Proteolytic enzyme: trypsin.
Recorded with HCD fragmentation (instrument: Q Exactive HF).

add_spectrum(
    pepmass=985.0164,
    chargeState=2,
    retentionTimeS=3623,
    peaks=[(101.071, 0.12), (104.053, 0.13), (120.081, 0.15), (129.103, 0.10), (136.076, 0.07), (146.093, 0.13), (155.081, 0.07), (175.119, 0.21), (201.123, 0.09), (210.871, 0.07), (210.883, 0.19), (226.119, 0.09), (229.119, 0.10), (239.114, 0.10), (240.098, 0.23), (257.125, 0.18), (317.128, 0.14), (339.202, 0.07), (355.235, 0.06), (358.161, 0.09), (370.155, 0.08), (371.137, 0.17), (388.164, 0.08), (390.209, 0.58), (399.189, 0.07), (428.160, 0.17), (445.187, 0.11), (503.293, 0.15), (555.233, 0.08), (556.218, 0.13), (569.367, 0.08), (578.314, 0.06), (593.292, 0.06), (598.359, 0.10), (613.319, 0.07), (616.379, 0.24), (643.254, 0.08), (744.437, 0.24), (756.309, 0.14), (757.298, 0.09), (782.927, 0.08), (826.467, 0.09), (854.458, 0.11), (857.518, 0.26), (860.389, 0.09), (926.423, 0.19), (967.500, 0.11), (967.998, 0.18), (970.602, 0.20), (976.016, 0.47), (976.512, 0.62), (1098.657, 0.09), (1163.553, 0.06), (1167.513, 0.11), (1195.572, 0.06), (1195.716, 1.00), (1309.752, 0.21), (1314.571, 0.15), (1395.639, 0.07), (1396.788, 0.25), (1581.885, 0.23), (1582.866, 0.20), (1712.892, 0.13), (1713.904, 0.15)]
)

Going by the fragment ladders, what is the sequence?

The precursor sits at m/z 985.0164 with charge 2+, so the neutral mass is 1968.018 Da.

y series, C-terminal residue first, counted from water plus a proton (19.018):
y1 175.119: +156.101 = R
y3 390.209: +215.090 = a gap that could be N + T, or Q + S
y4 503.293: +113.084 = L/I
y5 616.379: +113.086 = L/I
y6 744.437: +128.058 = Q
y7 857.518: +113.081 = L/I
y8 970.602: +113.084 = L/I
y9 1098.657: +128.055 = Q
y10 1195.716: +97.059 = P
y11 1309.752: +114.036 = N
y12 1396.788: +87.036 = S
y14 1581.885: +185.097 = a gap that could be A + N, or G + K, or G + Q
Mass difference, last y ion to MH+: 387.14 = an unread stretch

Stepping through the b ions from the N-terminus, beginning from a proton (1.007):
b2 257.125: +256.118 = maybe Q + Q
b3 388.164: +131.039 = M
b4 445.187: +57.023 = G

Given the precursor mass, the b ion at 445.187 and the y ion at 1396.788 break bonds that are 128.06 apart: Q

Together the steps give [256.118 Da]MGQSNPQLLQLL[215.090 Da]R, with each open stretch written as its mass. Mass does not tell L from I, so L stands for either.

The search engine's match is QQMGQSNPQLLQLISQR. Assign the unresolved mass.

- QQ: calculated 256.117, observed 256.118
- SQ: calculated 215.091, observed 215.090
Peptide mass: 1968.021 Da (calculated).

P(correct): 0.99
Annotated peaks:
ion	m/z
a1+	101.071
imm. M	104.053
y1+	175.119
internal-IS	201.123
internal-PQ	226.119
b2-H2O+	239.114
b2-NH3+	240.098
b2+	257.125
internal-QMG	317.128
internal-PQL	339.202
internal-QLL	355.235
b3-H2O+	370.155
b3-NH3+	371.137
b3+	388.164
y3+	390.209
b4-NH3+	428.160
b4+	445.187
y4+	503.293
b5-H2O+	555.233
b5-NH3+	556.218
y10++	598.359
y5+	616.379
b6-NH3+	643.254
y6+	744.437
b7-H2O+	756.309
b7-NH3+	757.298
y14-NH3++	782.927
y7+	857.518
y8+	970.602
parent-H2O++	976.016
parent-NH3++	976.512
y9+	1098.657
y10+	1195.716
y11+	1309.752
y12+	1396.788
y14+	1581.885
y15+	1712.892
y15+ M+1	1713.904